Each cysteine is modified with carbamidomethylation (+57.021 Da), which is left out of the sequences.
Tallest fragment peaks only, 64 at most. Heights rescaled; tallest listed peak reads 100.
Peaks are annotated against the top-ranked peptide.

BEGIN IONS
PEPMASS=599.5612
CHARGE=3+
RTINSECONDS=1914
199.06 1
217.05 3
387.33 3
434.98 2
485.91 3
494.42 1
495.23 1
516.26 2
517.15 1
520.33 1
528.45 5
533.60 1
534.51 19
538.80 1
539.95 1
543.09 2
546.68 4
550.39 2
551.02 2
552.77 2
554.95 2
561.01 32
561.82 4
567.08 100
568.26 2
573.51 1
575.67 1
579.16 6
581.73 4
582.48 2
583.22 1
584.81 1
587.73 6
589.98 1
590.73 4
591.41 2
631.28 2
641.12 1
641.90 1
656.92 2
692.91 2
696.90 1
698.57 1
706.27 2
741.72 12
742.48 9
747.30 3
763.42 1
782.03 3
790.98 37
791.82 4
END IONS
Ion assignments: b2 at 217.05; y3 at 387.33; b10-H3PO4++ at 534.51; prec-H3PO4+++ at 567.08; b12-H3PO4++ at 656.92; y13-H3PO4++ at 741.72; y12++ at 747.30; y13++ at 790.98
Best hit: SESARGS[Phospho]DS[Phospho]EDEVLR
Probability: 85%
Next best: SES[Phospho]ARGS[Phospho]DSEDEVLR 5%
The peaks do not settle the modification site.
Elemental formula: C63H107N21O36P2
Calculated monoisotopic mass: 1795.6663 Da
Error: -2.5 ppm
Intensity explained: 58%
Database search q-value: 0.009
Source protein: RNA polymerase-associated protein LEO1 (Leo1, Q5XJE5)
Position in protein: 272-286
Species: Mus musculus
Precursor neutral mass: 1795.662 Da
Order taken from the database: S1-E2, A4-E12, V13-R15

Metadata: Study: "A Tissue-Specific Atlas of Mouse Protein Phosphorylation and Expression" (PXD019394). Derived from Mus musculus. Recorded for this sample: run type: fraction series; material: testis; extract: phosphopeptides, SCX-IMAC enrichment; fraction: 5. Digestion: trypsin. Setup: LTQ Orbitrap, CID. Fragment tolerance: 0.5 m/z.